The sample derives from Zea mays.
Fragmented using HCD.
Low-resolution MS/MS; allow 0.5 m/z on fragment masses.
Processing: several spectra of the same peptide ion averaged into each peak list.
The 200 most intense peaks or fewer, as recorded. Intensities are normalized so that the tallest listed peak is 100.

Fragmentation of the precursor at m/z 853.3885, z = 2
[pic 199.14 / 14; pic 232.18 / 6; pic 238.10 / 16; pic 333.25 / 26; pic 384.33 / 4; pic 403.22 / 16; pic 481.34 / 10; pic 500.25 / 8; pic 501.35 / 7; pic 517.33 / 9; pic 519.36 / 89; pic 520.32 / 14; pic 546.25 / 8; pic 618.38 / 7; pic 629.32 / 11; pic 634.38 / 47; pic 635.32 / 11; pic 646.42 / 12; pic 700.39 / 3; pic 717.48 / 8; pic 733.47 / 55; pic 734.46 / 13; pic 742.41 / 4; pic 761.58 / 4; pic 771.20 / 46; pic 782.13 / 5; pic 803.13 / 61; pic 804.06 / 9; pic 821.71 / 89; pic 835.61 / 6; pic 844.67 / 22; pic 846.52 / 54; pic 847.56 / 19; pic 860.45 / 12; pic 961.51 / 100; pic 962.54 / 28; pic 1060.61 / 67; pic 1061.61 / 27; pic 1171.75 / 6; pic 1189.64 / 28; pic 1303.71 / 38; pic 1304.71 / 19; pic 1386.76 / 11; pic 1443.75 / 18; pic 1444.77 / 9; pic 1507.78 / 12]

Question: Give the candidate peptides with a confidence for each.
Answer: TPGM[Oxidation]NEVDIVDGETGR
How sure: confident, 99%

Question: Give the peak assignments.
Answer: 199.14 = b2+; 232.18 = y2+; 238.10 = b3-H2O+; 333.25 = y3+; 403.22 = b4+; 481.34 = y9++; 500.25 = b5-NH3+; 517.33 = b5+; 519.36 = y5+; 520.32 = y5+ iso1; 618.38 = a6+; 629.32 = b6-NH3+; 634.38 = y6+; 635.32 = y6+ iso1; 646.42 = b6+; 717.48 = a7+; 733.47 = y7+; 734.46 = y7+ iso1; 803.13 = y15++; 844.67 = prec-H2O++; 846.52 = y8+; 847.56 = y8+ iso1; 860.45 = b8+; 961.51 = y9+; 962.54 = y9+ iso1; 1060.61 = y10+; 1061.61 = y10+ iso1; 1171.75 = y11-H2O+; 1189.64 = y11+; 1303.71 = y12+; 1304.71 = y12+ iso1; 1507.78 = y14+

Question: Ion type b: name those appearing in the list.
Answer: b2, b4, b5, b6 and b8.

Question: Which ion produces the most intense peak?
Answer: m/z 961.51 is identified as y9+, representing the last 9 residues (DIVDGETGR), charge 1+.

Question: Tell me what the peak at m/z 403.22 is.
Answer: The annotation at m/z 403.22 is b4+, which stands for the first 4 residues (TPGM), charge 1+.

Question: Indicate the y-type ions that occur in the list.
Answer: y2, y3, y5, y6, y7, y8, y9, y10, y11, y12, y14 and y15.